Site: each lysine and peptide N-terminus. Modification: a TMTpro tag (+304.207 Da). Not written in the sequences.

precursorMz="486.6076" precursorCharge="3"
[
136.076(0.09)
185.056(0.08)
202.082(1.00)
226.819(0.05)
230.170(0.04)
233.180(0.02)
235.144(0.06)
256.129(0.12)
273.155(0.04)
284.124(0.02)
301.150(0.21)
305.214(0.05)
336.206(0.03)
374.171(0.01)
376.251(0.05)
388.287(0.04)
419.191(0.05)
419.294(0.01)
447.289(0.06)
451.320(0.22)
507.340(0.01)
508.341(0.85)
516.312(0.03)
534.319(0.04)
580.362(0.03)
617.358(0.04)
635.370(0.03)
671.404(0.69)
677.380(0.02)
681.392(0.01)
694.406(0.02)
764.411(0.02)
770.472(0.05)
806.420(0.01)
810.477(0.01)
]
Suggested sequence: AASTENEK
Confidence: 90%
PTMs: only the fixed ones
Elemental formula: C49[13C]14H106N12[15N]4O22
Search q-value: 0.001
Fragment matches: whole tag 305.21 | b1 376.25 | a2 419.29 | b2 447.29 | y1 451.32 | b3-H2O 516.31 | b3 534.32 | y2 580.36 | b4-H2O 617.36 | b4 635.37 | y3-NH3 677.38 | y3 694.41 | b5 764.41 | y4-NH3 806.42

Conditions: Digestion of the proteins employed trypsin. The measurements were made on Orbitrap Fusion Lumos.